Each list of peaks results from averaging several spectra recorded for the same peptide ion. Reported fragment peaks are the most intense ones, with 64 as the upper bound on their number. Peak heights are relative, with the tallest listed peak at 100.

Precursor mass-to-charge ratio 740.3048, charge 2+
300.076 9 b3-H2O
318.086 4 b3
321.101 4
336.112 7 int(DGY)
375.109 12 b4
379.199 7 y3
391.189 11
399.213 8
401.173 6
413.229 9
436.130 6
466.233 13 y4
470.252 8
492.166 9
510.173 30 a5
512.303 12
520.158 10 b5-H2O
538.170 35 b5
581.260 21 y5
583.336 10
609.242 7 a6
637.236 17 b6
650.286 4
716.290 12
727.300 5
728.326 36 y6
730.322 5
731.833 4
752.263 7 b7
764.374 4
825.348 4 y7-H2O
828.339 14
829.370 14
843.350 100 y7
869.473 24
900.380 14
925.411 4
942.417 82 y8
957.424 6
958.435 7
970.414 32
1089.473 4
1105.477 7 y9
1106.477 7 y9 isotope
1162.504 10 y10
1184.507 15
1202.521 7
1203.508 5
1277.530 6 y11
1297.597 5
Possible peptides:
1. DSDGYVDFDSFGR (confidence 99%)
Modified residues: none; Backbone bonds with an ion: 9 of 12

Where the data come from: Species sampled: Zea mays. Note that fragmentation was by CID.